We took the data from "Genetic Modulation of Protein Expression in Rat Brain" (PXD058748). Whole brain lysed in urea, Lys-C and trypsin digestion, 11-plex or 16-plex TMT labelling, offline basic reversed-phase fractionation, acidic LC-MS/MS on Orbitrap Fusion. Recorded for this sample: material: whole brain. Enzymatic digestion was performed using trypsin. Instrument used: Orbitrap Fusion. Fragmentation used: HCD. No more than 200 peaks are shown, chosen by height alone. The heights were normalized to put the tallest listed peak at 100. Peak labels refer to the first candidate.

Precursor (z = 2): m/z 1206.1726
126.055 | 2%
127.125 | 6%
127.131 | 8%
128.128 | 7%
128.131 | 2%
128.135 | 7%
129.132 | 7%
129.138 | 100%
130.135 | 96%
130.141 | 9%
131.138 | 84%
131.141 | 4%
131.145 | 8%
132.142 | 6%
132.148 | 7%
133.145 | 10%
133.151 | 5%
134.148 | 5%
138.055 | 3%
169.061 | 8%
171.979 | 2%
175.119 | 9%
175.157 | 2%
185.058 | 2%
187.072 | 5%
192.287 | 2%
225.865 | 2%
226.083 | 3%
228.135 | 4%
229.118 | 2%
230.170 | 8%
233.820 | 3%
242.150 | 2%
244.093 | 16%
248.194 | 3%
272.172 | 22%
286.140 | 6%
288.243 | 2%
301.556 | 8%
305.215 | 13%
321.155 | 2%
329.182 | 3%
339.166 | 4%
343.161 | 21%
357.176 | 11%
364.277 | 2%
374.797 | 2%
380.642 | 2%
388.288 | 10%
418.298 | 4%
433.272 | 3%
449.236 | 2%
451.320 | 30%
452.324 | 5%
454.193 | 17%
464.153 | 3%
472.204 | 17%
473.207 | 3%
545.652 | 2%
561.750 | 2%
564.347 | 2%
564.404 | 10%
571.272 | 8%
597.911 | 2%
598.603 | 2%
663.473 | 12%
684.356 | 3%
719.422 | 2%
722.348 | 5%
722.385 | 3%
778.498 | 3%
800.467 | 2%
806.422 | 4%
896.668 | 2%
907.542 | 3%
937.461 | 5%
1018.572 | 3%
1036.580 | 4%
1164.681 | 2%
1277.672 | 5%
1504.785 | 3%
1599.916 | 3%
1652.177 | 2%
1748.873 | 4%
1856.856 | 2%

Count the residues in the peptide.
It contains 16 residues.

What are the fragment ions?
- reporter, 127.125
- reporter, 127.131
- reporter, 128.128
- reporter, 128.131
- reporter, 128.135
- reporter, 129.132
- reporter, 129.138
- reporter, 130.135
- reporter, 130.141
- reporter, 131.138
- reporter, 131.141
- reporter, 131.145
- reporter, 132.142
- reporter, 132.148
- reporter, 133.145
- reporter, 133.151
- reporter, 134.148
- b2-H2O, 169.061
- b2, 187.072
- b3-H2O, 226.083
- internal GGL, 228.135
- internal LD, 229.118
- internal LQ, 242.150
- b3, 244.093
- internal GLD, 286.140
- tag ion, 305.215
- a4, 329.182
- b4-H2O, 339.166
- internal GGLD, 343.161
- b4, 357.176
- y1, 451.320
- y1 iso1, 452.324
- b5-H2O, 454.193
- b5, 472.204
- b5 iso1, 473.207
- internal MK[+304.2071], 564.347
- y2, 564.404
- b6, 571.272
- y3, 663.473
- b7, 684.356
- y4, 778.498
- y8^2, 800.467
- internal K[+304.2071]EED, 806.422
- y5, 907.542
- y6-H2O, 1018.572
- y6, 1036.580
- y8, 1599.916
- b13, 1748.873

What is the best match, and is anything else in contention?
[+42.0106]-SGGLDVLQMK[+304.2071]EEDVLK[+304.2071]
ID confidence: firm, 99%
Other contenders: none close

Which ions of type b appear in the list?
b2, b3, b4, b5, b6, b7 and b13.

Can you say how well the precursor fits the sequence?
The deviation from the calculated m/z of 1206.1710 is +1.3 ppm.

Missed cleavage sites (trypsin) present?
Missed cleavage count: 1; located after K10.

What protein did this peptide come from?
Small ribosomal subunit protein uS2 (Rpsa, P38983), residues 2 to 17 (not unique: other genes encoding it, 1).